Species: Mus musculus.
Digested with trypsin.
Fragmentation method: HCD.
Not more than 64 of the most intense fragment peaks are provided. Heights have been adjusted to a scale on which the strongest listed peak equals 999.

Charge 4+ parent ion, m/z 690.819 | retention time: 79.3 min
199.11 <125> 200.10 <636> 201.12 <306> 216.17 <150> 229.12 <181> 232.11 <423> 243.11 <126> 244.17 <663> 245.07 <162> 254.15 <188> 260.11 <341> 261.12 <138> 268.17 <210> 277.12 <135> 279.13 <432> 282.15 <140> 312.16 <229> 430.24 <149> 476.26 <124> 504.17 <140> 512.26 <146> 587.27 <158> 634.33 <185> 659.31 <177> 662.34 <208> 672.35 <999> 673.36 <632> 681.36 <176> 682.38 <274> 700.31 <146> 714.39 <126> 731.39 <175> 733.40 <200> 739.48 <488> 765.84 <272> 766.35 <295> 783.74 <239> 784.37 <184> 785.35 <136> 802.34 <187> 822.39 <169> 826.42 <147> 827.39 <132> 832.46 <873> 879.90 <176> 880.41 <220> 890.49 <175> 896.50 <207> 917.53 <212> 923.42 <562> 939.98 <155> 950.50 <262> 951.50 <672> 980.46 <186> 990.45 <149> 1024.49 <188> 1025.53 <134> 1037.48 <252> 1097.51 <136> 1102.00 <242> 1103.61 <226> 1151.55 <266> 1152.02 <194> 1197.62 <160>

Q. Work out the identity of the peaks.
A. b2 = 200.10, y15++ = 923.42, y2 = 279.13, y12++ isotope = 766.35, y12++ = 765.84, y19++ = 1151.55, y17++ = 1037.48, y18++ = 1102.00, y14++ isotope = 880.41, b7 = 802.34, y14++ = 879.90, y13++ = 822.39, y9++ = 587.27, y5 = 700.31, b3-NH3 = 282.15, internal C(+57.02)VED = 504.17, y2-H2O = 261.12

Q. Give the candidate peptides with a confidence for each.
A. AQVC(+57.02)VEDISDILEDHAQHHFHPY
Estimated confidence: 99%

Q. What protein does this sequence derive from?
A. Rho guanine nucleotide exchange factor 16 (Arhgef16, Q3U5C8), residues 356 to 378.

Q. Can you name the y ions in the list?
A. y2, y5, y9, y12, y13, y14, y15, y17, y18 and y19.

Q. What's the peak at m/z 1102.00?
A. m/z 1102.00 is identified as y18++, representing the last 18 residues (EDISDILEDHAQHHFHPY), charge 2+.